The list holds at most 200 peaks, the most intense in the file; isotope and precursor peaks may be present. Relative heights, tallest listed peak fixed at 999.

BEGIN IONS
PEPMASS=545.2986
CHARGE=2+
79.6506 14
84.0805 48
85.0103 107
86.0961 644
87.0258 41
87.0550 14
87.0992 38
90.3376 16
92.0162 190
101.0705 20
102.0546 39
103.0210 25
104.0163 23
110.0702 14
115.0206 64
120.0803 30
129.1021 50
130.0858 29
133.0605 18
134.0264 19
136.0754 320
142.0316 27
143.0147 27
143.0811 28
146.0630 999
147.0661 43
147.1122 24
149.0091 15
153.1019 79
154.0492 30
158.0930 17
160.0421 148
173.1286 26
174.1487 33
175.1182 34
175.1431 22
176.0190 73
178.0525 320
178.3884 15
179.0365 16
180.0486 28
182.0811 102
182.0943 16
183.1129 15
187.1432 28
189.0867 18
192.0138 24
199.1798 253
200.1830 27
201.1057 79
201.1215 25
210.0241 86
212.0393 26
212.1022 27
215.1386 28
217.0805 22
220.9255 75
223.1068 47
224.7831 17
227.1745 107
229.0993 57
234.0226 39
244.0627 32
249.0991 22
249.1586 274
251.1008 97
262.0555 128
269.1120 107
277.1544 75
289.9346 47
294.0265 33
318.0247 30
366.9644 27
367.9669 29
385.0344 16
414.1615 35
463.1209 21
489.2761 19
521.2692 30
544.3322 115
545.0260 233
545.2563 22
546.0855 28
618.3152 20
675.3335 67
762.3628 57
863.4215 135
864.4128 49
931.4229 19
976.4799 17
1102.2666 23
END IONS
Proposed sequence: ILTSGENLSR
Chance of being right: 0.85
Mods: none
Error: +0.1 ppm
Intensity explained: 22%
Cleavages seen: 6 of 9
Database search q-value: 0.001
Protein: Glutathione S-transferase LANCL1 (Lancl1, O89112)
Location: 186-195
Taxon: Mus musculus
Stretches of unproven order: N7-S9
Interpreted peaks: 175.1182 is y1 +R; 489.2761 is y4 +NLS; 618.3152 is y5 +E; 675.3335 is y6 +G; 762.3628 is y7 +S; 863.4215 is y8 +T; 227.1745 is b2 +IL; 158.0930 is y1-NH3; 199.1798 is a2; 86.0961 is imm L/I; 87.0550 is imm N; 102.0546 is imm E; 87.0992 is imm L/I M+1; 200.1830 is a2 M+1

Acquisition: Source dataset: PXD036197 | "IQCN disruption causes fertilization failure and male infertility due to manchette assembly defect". The analysed material came from Mus musculus. Experimental condition: strain: C57BL/6J; material: testis; time: 8 weeks of age; extract: calmodulin immunoprecipitation eluate. Proteolytic enzyme: trypsin. Analysis was carried out on Q Exactive HF. Where isotope peaks gave a fragment's charge, it was converted to its singly charged m/z.